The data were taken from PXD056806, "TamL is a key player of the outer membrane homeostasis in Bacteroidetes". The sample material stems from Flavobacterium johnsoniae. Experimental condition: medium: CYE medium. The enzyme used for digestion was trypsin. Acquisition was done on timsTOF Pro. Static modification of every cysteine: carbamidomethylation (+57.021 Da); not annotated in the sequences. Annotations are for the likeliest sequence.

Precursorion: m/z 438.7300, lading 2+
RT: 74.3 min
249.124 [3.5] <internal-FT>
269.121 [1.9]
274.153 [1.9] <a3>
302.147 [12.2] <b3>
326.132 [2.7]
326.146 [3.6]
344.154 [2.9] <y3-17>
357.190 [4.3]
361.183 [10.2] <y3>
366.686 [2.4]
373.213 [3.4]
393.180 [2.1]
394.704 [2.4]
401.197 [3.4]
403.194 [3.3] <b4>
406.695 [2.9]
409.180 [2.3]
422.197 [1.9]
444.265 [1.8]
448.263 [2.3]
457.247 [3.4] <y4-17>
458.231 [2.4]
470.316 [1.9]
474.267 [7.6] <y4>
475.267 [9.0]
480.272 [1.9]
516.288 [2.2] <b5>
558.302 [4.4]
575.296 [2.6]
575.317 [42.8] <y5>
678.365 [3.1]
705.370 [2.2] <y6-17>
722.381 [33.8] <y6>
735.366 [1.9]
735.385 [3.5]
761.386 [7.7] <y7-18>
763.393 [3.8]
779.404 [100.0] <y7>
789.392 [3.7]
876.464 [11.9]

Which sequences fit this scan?
PGFTLGER
Chance of being right: 99%

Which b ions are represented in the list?
b3, b4 and b5.

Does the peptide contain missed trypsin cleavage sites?
Missed cleavages: none.

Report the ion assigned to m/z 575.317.
The identity of the m/z 575.317 peak is y5: the last 5 residues (TLGER), charge 1+.

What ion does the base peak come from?
m/z 779.404 is assigned as y7, that is, the last 7 residues (GFTLGER), charge 1+.